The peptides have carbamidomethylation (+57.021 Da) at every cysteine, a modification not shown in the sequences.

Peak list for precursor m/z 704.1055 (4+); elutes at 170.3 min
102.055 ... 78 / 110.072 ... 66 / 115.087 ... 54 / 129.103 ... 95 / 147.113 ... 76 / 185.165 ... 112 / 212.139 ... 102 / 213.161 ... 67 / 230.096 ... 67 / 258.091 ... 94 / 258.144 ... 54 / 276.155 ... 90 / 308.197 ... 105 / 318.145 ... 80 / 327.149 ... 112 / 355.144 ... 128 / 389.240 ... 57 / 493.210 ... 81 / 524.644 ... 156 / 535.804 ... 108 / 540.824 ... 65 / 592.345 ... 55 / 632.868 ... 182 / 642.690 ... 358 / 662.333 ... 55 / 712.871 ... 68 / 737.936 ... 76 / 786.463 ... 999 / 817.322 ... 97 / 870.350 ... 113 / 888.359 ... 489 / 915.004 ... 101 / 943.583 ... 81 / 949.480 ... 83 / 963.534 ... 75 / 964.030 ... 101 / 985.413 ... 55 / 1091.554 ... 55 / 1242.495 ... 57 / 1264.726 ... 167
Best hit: GKDEEEEAPPCPPIPSHGSILALLEK
Probability correct: 0.90
Modifications: only the fixed ones
Calculated mass: 2812.3953 Da
Precursor mass error: -0.9 ppm
Bonds covered: 11 of 25
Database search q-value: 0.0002
Organism: Gallus gallus
Observed mass: 2812.393 Da
Order not fixed by the main ion series: G1-E7, P10-C11, P13-I14, P15-S16, G18-L23
Peak annotations:
102.055 ... 78 [imm(E)] / 110.072 ... 66 [imm(H)] / 115.087 ... 54 [n/a] / 129.103 ... 95 [y1-H2O] / 147.113 ... 76 [y1] / 185.165 ... 112 [n/a] / 212.139 ... 102 [n/a] / 213.161 ... 67 [n/a] / 230.096 ... 67 [PC-CO internal] / 258.091 ... 94 [PC internal] / 258.144 ... 54 [y2-H2O] / 276.155 ... 90 [y2] / 308.197 ... 105 [PPI internal] / 318.145 ... 80 [n/a] / 327.149 ... 112 [n/a] / 355.144 ... 128 [PPC internal] / 389.240 ... 57 [y3] / 493.210 ... 81 [b9²⁺] / 524.644 ... 156 [y15³⁺] / 535.804 ... 108 [n/a] / 540.824 ... 65 [y10²⁺] / 592.345 ... 55 [n/a] / 632.868 ... 182 [y12²⁺] / 642.690 ... 358 [y18³⁺] / 662.333 ... 55 [PPCPPI internal] / 712.871 ... 68 [n/a] / 737.936 ... 76 [y14²⁺] / 786.463 ... 999 [y15²⁺] / 817.322 ... 97 [b7] / 870.350 ... 113 [b8-H2O] / 888.359 ... 489 [b8] / 915.004 ... 101 [y17²⁺] / 943.583 ... 81 [y9] / 949.480 ... 83 [n/a] / 963.534 ... 75 [y18²⁺] / 964.030 ... 101 [y18²⁺ iso1] / 985.413 ... 55 [b9] / 1091.554 ... 55 [n/a] / 1242.495 ... 57 [b11] / 1264.726 ... 167 [y12]

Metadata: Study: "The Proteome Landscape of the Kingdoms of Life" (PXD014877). Cleavage enzyme: trypsin. Fragmentation was carried out by HCD, with Q Exactive as the instrument.